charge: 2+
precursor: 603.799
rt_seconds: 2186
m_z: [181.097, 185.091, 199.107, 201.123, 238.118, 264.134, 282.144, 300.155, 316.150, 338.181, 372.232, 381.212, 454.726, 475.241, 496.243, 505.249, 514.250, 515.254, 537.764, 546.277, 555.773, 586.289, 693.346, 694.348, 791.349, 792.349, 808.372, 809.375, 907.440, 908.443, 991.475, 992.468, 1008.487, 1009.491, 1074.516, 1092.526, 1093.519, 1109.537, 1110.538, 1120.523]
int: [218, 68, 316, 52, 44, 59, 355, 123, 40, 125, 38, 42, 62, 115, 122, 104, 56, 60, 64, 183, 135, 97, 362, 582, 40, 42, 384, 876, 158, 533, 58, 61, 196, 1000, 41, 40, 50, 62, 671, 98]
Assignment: PTTVDFAHYR
ID confidence: almost certain
PTMs: none | Calculated mass: 1205.5829 Da | Share of listed intensity explained: 37% | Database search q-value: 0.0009 | Observed mass: 1205.583 Da | Cleavage: one end was not made by the enzyme | Residues the ladder does not order: Y9-R10
Peak assignments:
* 181.097 = b2-18
* 199.107 = b2
* 282.144 = b3-18
* 300.155 = b3
* 316.150 = int(TVD)
* 338.181 = y2
* 381.212 = b4-18
* 475.241 = y3
* 496.243 = b5-18
* 514.250 = b5
* 546.277 = y4
* 693.346 = y5
* 791.349 = y6-17
* 808.372 = y6
* 907.440 = y7
* 1008.487 = y8
* 1109.537 = y9

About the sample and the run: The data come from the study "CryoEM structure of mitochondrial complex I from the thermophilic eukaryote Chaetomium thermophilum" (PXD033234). Source species: Thermochaetoides thermophila. Recorded for this sample: material: purified mitochondrial complex I. Proteins were proteolysed with trypsin. Peptides were fragmented with HCD and the spectra were recorded on Orbitrap Fusion Lumos.